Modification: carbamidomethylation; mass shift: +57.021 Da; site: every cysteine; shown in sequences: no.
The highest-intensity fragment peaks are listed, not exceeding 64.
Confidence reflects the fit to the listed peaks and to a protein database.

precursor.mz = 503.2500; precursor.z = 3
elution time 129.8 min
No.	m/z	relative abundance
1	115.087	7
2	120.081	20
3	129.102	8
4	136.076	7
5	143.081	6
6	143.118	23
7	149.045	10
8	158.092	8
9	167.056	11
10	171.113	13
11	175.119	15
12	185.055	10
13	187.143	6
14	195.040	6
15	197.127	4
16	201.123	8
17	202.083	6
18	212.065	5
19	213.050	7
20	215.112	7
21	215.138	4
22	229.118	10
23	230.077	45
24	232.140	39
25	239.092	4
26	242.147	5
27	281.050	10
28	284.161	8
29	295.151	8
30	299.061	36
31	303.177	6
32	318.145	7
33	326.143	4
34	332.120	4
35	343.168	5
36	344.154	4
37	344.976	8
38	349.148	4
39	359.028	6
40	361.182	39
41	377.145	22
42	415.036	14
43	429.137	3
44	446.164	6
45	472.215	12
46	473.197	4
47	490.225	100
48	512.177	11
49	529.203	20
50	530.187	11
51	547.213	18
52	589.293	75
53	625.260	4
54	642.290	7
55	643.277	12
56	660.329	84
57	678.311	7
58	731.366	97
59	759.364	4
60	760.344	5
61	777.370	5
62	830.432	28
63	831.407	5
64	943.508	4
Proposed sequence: DNFSTIVAAVEEGR 99%
Modified residues: none
Elemental formula: C64H102N18O24
Calculated mass: 1506.7314 Da
Precursor mass error: -2.2 ppm
Observed mass: 1506.728 Da
Assigned peaks: internal AA-CO = 115.087; imm. F = 120.081; internal AA = 143.081; internal VA-CO = 143.118; y1-NH3 = 158.092; internal VA = 171.113; y1 = 175.119; internal TI-CO = 187.143; internal TI-H2O = 197.127; internal VE-CO = 201.123; a2 = 202.083; b2-H2O = 212.065; b2-NH3 = 213.050; y2-NH3 = 215.112; internal TI = 215.138; internal VE = 229.118; b2 = 230.077; y2 = 232.140; internal VAA = 242.147; y5 2+ = 295.151; y3-NH3 = 344.154; a3 = 349.148; y3 = 361.182; b3 = 377.145; b4-H2O = 446.164; y4-H2O = 472.215; y4-NH3 = 473.197; y4 = 490.225; b5-H2O = 547.213; y5 = 589.293; y6 = 660.329; b6 = 678.311; y7 = 731.366; b7-H2O = 759.364; b7-NH3 = 760.344; b7 = 777.370; y8 = 830.432

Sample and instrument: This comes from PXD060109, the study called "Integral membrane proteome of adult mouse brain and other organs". The biological material was derived from Mus musculus. Sample conditions: genotype: wild type; material: skeletal muscle; extract: integral membrane fraction (carbonate-extracted); time: adult. Digestion protease: trypsin.